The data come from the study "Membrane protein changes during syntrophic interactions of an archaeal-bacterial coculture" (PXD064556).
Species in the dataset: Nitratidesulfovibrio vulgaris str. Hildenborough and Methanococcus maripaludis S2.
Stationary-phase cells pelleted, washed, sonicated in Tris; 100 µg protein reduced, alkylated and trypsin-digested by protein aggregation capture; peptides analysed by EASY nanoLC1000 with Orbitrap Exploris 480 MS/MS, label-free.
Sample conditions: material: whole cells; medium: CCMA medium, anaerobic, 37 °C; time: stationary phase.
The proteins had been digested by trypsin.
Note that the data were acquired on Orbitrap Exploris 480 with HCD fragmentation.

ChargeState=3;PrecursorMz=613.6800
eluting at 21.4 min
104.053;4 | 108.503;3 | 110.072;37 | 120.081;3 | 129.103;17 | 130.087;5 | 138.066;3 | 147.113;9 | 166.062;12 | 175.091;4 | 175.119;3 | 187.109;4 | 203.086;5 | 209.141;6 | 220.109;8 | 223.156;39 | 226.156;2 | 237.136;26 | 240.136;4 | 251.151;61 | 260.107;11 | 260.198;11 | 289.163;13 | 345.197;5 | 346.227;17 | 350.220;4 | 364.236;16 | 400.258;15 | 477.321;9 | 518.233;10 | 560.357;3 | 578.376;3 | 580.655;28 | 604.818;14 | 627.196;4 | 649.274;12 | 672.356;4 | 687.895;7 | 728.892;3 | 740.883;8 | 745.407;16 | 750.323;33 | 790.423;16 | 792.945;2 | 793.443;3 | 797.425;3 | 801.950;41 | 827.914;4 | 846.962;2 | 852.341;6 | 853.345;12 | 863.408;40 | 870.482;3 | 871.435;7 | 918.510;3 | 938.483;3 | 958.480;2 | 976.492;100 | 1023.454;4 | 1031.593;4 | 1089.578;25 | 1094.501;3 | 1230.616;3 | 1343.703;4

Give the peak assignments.
147.113 = y1 +K | 260.198 = y2 +I | 918.510 = y7 | 1031.593 = y8 +L | 687.895 = y11²⁺ +SQK | 745.407 = y12²⁺ +D | 801.950 = y13²⁺ +I | 870.482 = y14²⁺ +H | 580.655 = y14³⁺ | 237.136 = b2 +VH | 350.220 = b3 +I | 790.423 = b13²⁺ | 846.962 = b14²⁺ +I | 129.103 = y1-H2O | 130.087 = y1-NH3 | 792.945 = y13-H2O²⁺ | 793.443 = y13-NH3²⁺ | 209.141 = a2 | 110.072 = imm H | 120.081 = imm F

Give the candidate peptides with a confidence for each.
* VHIDSQKLERFPEIK, 99%
Probable co-eluting peptide: HLLLTMGGDGGR, 2+, precursor 613.82. Ions: 175.119 = y1 | 251.151 = b2 | 289.163 = y3 | 364.236 = b3 | 477.321 = b4 | 518.233 = y6 | 649.274 = y7 | 750.323 = y8 | 863.408 = y9 | 938.483 = b9 | 976.492 = y10 | 1089.578 = y11